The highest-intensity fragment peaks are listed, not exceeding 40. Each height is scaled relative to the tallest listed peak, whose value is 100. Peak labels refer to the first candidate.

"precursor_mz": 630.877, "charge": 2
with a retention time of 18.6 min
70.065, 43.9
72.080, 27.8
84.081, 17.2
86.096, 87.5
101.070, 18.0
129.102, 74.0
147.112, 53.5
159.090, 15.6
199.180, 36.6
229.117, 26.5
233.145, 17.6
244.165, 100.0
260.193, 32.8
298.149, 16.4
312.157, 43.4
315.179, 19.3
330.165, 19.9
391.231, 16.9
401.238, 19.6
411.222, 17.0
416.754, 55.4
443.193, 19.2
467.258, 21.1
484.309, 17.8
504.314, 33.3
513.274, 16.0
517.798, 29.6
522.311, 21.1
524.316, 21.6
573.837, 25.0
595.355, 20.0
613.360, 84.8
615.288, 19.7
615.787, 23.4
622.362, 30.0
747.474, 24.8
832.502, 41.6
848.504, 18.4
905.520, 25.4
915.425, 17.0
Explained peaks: 522.31: y4+, 848.50: y8+, 905.52: y9+ +G, 573.84: y11++ +LQ, 199.18: a2+, 70.07: imm P, 72.08: imm V, 86.10: imm L/I, 101.07: imm Q
Proposed sequence: ILQGGVGIPHIR selected as M+1
Reliability: 30%
Lower-ranked matches: ILQ(+0.98)GGVGIPHIR (5%)
Either deamidation, or the instrument picked a heavier isotope.

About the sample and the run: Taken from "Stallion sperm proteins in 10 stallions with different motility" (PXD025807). organism=Equus caballus. Experimental condition: material: spermatozoa; method: reversed-phase UHPLC, positive ESI, Q-TOF, auto MS/MS, label-free. Proteins were digested with trypsin. Fragmentation was carried out by CID.